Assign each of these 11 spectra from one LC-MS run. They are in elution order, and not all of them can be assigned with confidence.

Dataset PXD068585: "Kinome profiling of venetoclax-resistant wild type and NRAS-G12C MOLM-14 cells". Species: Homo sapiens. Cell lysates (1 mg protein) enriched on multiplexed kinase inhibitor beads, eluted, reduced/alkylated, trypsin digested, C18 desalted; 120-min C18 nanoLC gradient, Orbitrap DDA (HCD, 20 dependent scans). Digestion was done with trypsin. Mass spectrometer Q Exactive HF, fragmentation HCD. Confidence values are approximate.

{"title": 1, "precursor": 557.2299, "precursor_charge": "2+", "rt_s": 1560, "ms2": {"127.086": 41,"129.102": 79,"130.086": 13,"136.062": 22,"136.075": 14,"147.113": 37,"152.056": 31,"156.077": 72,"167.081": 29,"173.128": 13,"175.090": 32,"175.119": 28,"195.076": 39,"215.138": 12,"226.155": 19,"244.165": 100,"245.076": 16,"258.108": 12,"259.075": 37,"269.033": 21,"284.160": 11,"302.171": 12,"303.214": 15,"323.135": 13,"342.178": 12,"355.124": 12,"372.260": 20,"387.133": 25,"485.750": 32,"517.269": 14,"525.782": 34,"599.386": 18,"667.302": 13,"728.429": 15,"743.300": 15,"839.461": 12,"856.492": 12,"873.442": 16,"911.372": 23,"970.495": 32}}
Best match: AMDEGQYDGK (confidence 65%)
Measured neutral mass: 1112.445 Da
Peak assignments:
129.10 → y1-H2O
130.09 → y1-NH3
136.08 → imm Y
147.11 → y1
175.09 → a2
667.30 → y6
911.37 → y8

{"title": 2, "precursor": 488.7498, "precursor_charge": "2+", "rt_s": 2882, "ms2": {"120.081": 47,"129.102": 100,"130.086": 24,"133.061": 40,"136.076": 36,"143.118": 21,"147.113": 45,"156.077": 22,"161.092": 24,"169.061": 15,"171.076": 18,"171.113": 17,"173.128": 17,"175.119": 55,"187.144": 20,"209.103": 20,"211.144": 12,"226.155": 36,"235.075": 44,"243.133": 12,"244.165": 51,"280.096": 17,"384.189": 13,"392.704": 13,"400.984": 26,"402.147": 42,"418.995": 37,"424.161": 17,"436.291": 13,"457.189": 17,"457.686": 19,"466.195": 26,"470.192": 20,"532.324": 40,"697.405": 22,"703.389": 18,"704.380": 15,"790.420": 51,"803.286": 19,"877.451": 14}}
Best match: KPPLFNM(ox)N (confidence 70%)
Measured neutral mass: 975.485 Da
Peak assignments:
120.08 → imm F
133.06 → y1
226.16 → b2
280.10 → y2
436.29 → b4
697.41 → b6

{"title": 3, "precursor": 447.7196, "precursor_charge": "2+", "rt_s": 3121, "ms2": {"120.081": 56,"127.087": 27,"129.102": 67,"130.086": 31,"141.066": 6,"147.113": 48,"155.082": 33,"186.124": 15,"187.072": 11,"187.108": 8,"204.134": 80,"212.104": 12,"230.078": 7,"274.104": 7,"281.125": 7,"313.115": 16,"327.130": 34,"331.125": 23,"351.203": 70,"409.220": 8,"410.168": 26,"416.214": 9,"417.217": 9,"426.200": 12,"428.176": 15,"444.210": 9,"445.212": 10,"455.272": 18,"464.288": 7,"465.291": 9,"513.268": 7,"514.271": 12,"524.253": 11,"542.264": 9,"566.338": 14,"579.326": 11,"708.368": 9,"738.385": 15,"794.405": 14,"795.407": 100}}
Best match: none found
Measured neutral mass: 893.425 Da

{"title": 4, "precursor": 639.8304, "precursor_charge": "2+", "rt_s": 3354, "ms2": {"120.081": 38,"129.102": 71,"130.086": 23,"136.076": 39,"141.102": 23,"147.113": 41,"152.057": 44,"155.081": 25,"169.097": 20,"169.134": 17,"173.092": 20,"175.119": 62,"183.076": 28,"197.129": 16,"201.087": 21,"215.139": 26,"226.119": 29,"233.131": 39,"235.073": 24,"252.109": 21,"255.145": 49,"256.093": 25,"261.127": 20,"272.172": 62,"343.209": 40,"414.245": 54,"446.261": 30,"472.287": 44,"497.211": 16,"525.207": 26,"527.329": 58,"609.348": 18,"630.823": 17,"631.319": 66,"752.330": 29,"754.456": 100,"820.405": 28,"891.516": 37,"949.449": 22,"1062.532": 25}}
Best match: (ac)-GSSNHNLLAAPR (confidence 90%)
Matched intensity: 53%; Protein match: Conserved oligomeric Golgi complex subunit 7 (COG7, P83436); Measured neutral mass: 1277.646 Da
Peak assignments:
141.10 → int(AP-CO)
169.10 → int(AP)
175.12 → y1
252.11 → int(NH)
255.15 → y2-NH3
256.09 → b3-H2O
272.17 → y2
343.21 → y3
414.25 → y4
446.26 → y8(2+)
497.21 → a5
525.21 → b5
527.33 → y5
630.82 → precursor-H2O(2+)
631.32 → precursor-NH3(2+)
752.33 → b7
754.46 → y7
891.52 → y8

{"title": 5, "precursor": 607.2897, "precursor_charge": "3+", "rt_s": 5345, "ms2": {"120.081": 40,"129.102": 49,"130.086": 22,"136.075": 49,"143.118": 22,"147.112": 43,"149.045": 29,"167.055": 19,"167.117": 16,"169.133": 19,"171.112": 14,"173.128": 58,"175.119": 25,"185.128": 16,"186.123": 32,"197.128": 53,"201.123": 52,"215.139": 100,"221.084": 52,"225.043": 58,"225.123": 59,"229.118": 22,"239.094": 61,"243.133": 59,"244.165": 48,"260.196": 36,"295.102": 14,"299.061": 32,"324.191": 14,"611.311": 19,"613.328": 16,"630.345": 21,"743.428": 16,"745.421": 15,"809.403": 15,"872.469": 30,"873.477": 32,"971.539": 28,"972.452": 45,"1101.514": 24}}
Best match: ISPEQHW(kyn)DFTAEDLK (confidence 25%)
Measured neutral mass: 1818.847 Da
Peak assignments:
120.08 → imm F
129.10 → y1-H2O
130.09 → y1-NH3
147.11 → y1
173.13 → a2
201.12 → b2
260.20 → y2

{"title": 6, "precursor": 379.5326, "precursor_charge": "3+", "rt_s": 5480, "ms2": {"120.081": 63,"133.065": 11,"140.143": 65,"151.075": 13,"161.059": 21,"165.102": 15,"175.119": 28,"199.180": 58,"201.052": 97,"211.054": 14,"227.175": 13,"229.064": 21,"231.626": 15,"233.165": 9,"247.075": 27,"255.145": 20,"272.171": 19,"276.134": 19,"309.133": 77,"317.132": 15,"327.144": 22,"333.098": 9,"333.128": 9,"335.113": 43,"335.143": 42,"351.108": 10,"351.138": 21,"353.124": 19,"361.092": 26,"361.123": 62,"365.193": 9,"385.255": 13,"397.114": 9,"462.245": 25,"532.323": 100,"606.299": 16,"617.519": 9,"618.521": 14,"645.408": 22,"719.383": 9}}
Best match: AAFQLGSPW(kyn)R (confidence 40%)
Measured neutral mass: 1135.576 Da
Peak assignments:
120.08 → imm F
175.12 → y1
231.63 → y3(2+)
365.19 → y2
462.25 → y3
606.30 → y5
719.38 → y6

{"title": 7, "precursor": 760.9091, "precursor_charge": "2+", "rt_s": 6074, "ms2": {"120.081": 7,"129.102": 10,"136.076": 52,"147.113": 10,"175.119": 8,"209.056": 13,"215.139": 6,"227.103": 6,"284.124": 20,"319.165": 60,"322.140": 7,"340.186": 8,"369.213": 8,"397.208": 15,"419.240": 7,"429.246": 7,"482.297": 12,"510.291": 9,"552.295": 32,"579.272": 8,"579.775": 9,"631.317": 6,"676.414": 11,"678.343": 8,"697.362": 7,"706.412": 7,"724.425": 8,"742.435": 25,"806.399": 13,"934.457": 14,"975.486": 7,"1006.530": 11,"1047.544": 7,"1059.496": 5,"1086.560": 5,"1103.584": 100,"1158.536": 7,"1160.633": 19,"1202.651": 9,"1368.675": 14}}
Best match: (ac)-YIVPSQDLRPYK (confidence 35%)
Measured neutral mass: 1519.804 Da
Peak assignments:
129.10 → y1-H2O
136.08 → imm Y
147.11 → y1
319.17 → b2
552.30 → y9(2+)
676.41 → y5
697.36 → int(PSQDLR)
1006.53 → y8
1086.56 → y9-NH3
1103.58 → y9
1202.65 → y10

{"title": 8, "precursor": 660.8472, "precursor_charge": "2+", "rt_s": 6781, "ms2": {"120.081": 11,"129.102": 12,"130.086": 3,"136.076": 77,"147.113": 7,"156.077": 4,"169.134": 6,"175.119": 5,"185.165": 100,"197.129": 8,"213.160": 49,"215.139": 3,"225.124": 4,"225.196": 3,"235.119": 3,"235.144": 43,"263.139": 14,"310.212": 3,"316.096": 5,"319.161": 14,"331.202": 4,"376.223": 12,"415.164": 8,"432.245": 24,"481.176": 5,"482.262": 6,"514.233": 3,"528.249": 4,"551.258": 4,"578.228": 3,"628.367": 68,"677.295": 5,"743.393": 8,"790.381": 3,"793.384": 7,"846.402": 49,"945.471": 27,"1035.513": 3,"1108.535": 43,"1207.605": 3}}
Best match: LVYVCDPVLGDK (confidence 99%)
Matched intensity: 90%; Protein match: Pyridoxal kinase (PDXK, O00764); Measured neutral mass: 1319.680 Da
Peak assignments:
129.10 → y1-H2O
130.09 → y1-NH3
136.08 → imm Y
147.11 → y1
169.13 → int(PV-CO)
185.17 → a2
197.13 → int(PV)
213.16 → b2
235.14 → int(VY-CO)
263.14 → int(VY)
310.21 → int(PVL)
316.10 → int(CDP)
319.16 → y3
376.22 → b3
415.16 → int(VCDP)
432.25 → y4
481.18 → int(YVCD)
482.26 → int(PVLGD)
628.37 → y6
743.39 → y7
790.38 → b7
846.40 → y8
945.47 → y9
1108.54 → y10
1207.61 → y11

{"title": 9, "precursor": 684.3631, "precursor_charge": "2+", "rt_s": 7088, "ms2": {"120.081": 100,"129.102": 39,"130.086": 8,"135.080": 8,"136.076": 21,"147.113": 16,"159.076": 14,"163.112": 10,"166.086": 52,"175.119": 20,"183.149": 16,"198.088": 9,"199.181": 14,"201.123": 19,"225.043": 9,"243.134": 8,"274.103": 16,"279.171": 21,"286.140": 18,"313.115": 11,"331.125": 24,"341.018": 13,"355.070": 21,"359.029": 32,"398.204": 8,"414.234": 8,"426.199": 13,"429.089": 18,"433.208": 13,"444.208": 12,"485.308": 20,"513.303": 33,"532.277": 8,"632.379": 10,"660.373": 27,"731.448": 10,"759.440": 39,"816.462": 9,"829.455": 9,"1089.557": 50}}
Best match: KVDAVFVGTGDLF (confidence 99%)
Matched intensity: 58%; Protein match: Pyridoxal kinase (PDXK, O00764); Measured neutral mass: 1366.712 Da; Termini: one end was not made by the enzyme
Peak assignments:
120.08 → imm F
159.08 → int(GT)
166.09 → y1
274.10 → int(TGD)
279.17 → y2
286.14 → int(VDA)
331.13 → int(GTGD)
414.23 → b4
433.21 → y4-H2O
485.31 → a5
513.30 → b5
632.38 → a6
660.37 → b6
731.45 → a7
759.44 → b7
816.46 → b8
1089.56 → b11

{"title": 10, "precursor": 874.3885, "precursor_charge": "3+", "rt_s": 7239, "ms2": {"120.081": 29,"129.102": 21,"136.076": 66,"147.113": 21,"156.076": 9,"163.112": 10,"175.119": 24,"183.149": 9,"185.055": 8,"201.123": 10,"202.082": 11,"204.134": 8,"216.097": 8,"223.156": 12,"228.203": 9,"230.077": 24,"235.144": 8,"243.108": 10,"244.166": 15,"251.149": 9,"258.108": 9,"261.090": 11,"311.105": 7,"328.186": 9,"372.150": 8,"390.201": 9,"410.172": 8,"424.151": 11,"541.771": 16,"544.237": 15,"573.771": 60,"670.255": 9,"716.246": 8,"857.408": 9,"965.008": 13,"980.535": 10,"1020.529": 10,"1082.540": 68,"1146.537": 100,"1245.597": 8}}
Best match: DNSNLYMVM(ox)EYVPGGEM(ox)FSHLR (confidence 20%) or DNSNLYM(ox)VMEYVPGGEM(ox)FSHLR (confidence 20%)
Measured neutral mass: 2620.144 Da
Peak assignments under the best match:
120.08 → imm F
136.08 → imm Y
175.12 → y1
202.08 → a2
223.16 → int(HL-CO)
230.08 → b2
251.15 → int(HL)
424.15 → int(EM(ox)F)
541.77 → y10-CH4SO(2+)
544.24 → b5
573.77 → y10(2+)
1082.54 → y10-CH4SO
1146.54 → y10
1245.60 → y11

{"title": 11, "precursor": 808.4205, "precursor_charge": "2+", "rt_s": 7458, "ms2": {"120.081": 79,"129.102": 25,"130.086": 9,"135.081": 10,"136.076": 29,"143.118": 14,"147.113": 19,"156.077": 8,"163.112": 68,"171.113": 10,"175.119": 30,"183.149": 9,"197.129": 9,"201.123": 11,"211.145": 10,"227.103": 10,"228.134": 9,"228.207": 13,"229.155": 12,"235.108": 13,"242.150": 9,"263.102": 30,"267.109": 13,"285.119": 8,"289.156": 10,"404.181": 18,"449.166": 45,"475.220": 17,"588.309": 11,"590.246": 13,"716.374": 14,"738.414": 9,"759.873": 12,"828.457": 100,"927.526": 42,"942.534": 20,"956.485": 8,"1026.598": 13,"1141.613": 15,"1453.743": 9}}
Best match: (ac)-VFDADVVPASGELVR (confidence 85%)
Matched intensity: 53%; Protein match: Proto-oncogene tyrosine-protein kinase receptor Ret (RET, P07949); Measured neutral mass: 1614.826 Da
Peak assignments:
120.08 → imm F
175.12 → y1
197.13 → int(VP)
235.11 → int(FD-CO)
263.10 → int(FD)
289.16 → b2
404.18 → b3
449.17 → int(FDAD)
475.22 → b4
590.25 → b5
828.46 → y8
927.53 → y9
1026.60 → y10
1141.61 → y11